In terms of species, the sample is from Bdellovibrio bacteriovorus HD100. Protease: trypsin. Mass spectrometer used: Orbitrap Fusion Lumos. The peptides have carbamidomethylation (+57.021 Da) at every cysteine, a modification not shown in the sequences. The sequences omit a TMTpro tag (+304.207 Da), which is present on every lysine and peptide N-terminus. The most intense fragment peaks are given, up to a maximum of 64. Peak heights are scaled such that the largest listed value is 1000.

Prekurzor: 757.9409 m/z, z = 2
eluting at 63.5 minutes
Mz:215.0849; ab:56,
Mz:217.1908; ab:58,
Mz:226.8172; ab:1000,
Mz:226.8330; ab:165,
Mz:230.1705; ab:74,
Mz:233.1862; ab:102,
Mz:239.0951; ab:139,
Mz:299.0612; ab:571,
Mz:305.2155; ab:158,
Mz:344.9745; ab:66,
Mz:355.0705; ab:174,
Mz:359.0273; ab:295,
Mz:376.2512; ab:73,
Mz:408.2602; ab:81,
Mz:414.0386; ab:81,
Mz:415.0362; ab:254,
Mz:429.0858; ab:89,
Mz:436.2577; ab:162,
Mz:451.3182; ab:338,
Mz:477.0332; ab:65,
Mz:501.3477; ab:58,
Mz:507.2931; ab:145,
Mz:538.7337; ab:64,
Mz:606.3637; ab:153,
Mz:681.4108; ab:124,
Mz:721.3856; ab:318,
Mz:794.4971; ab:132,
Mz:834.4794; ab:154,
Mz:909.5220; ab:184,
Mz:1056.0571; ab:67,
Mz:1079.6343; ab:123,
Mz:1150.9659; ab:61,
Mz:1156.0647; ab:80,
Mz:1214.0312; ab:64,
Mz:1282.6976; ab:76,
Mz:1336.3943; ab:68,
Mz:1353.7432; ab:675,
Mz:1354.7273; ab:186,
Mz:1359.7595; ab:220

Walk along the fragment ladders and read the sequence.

Converting the precursor at m/z 757.9409 (2+) to neutral mass gives 1513.867 Da.

Here is the y series, read from the C-terminus and starting from water plus a proton (19.018):
y1 451.3182: +432.3004 = K(+304.21)
y3 681.4108: +230.0926 = perhaps E + T, or M + V (order unknown)
y4 794.4971: +113.0863 = L/I
y5 909.5220: +115.0249 = D
y7 1079.6343: +170.1123 = perhaps A + V, or G + L/I (order unknown)
Delta mass, final y ion to intact peptide (MH+): 435.24 = M with the terminal +304.21

b series, read from the N-terminus, beginning at a proton (1.007):
b1 436.2577: +435.2504 = M with the terminal +304.21
b2 507.2931: +71.0354 = A
b3 606.3637: +99.0706 = V
b4 721.3856: +115.0219 = D
b5 834.4794: +113.0938 = L/I
Gap between the last b ion and the whole peptide (MH+, less water): 662.38 = a gap, left open

That gives MAVDL<gap 230.0926>K; these steps do not settle the rest. Each L may be isoleucine.

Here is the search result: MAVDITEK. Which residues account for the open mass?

The gap of 230.0926 is TE, calculated 230.090.
The whole peptide comes to 1513.867 Da, against 1513.867 measured.

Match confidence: secure
Annotation:
ion	m/z
intact tag	305.2155
a1	408.2602
b1	436.2577
y1	451.3182
b2	507.2931
b3	606.3637
y3	681.4108
b4	721.3856
y4	794.4971
b5	834.4794
y5	909.5220
y7	1079.6343